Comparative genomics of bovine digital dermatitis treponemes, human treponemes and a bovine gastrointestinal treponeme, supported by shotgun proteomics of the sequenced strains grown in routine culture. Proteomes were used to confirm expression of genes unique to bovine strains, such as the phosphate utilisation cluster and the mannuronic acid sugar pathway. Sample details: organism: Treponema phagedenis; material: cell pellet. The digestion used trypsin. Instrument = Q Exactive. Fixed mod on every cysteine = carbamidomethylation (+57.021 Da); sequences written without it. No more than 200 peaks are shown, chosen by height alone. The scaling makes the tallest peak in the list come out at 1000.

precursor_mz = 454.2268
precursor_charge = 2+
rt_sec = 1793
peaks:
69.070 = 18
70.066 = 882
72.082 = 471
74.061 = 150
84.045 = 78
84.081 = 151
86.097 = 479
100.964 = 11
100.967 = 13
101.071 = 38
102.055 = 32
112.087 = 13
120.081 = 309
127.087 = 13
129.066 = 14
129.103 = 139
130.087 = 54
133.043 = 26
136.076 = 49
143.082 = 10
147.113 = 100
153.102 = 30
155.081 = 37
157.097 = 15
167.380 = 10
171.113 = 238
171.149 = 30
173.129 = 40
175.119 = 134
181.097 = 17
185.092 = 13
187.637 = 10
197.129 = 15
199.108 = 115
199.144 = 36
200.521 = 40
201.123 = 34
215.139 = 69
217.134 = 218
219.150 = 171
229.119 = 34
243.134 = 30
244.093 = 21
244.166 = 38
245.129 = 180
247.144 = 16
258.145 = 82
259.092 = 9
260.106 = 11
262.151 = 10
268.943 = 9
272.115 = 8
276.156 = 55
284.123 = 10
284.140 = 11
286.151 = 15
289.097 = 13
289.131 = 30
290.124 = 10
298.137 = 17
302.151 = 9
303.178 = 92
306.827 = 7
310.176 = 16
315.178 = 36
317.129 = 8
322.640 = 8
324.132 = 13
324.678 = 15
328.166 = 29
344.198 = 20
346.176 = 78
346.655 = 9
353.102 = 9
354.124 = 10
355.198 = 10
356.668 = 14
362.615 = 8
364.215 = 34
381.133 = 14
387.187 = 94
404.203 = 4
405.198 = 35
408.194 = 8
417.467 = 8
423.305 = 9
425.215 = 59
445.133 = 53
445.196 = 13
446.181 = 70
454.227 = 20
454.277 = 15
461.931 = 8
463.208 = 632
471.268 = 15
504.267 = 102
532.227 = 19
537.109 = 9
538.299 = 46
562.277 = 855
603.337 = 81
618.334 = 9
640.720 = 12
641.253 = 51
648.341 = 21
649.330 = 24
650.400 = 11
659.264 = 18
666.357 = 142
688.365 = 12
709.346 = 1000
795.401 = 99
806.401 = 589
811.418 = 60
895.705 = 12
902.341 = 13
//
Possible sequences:
#1 TPFVCGAR | 99%
Precursor error: +1.0 ppm
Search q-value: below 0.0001
Source protein: Pyridoxal 5'-phosphate synthase subunit PdxS (pdxS, A0A0B7GZH6)
Location: 117-124
Residues whose order the peaks leave open: G6-A7
Fragment ions: 70.07 (imm(P)); 72.08 (imm(V)); 74.06 (a1); 101.07 (int GA-CO); 112.09 (imm(R-NH3)); 120.08 (imm(F)); 129.07 (int GA); 133.04 (imm(C(cam))); 171.11 (a2); 175.12 (y1); 181.10 (b2-H2O); 199.11 (b2); 217.13 (int PF-CO); 219.15 (int FV-CO); 245.13 (int PF); 247.14 (int FV); 260.11 (int VC); 286.15 (y3-NH3); 289.10 (int CGA); 303.18 (y3); 317.13 (int VCG); 328.17 (b3-H2O); 344.20 (int PFV); 346.18 (b3); 445.20 (y4-H2O); 446.18 (y4-NH3); 454.23 (prec^2); 463.21 (y4); 562.28 (y5); 709.35 (y6); 806.40 (y7)